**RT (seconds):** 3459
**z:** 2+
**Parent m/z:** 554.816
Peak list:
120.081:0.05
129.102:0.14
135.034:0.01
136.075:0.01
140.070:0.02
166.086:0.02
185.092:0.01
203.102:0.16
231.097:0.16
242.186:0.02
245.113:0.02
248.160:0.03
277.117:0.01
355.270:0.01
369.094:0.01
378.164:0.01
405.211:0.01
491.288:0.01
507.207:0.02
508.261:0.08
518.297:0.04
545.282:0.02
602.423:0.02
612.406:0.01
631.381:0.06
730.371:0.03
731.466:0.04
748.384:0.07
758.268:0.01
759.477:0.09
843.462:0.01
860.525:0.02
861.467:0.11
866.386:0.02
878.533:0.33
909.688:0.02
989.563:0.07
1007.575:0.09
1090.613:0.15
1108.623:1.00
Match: TEFEKILKT (secure)
Mods: none | Calculated monoisotopic mass: 1107.6176 Da | Backbone bonds with an ion: 7 of 8 | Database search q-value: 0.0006 | From protein: COP9 signalosome complex subunit 2 (COPS2, P61201) | Position in protein: 324-332 | Organism: Homo sapiens
Peak identities:
mz,ion
120.081,imm. F
203.102,a2+
231.097,b2+
242.186,int KI
248.160,y2+
277.117,int EF
355.270,int KIL
378.164,b3+
405.211,int FEK
507.207,b4+
518.297,int FEKI
602.423,y5+
730.371,b6-H2O+
731.466,y6+
748.384,b6+
843.462,b7-H2O+
860.525,y7-H2O+
861.467,b7+
878.533,y7+
989.563,b8+
1007.575,y8+
1108.623,p+

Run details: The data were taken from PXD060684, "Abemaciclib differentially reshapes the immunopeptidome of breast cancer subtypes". The material is from Homo sapiens. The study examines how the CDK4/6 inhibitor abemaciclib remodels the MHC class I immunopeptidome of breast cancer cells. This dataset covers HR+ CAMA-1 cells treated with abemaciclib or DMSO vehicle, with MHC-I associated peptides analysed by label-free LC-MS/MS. Sample details: strain: CAMA-1; material: cell line; health: breast adenocarcinoma (HR+); treatment: abemaciclib. No digest: the peptides were measured without adding a protease. MS used: LTQ FT.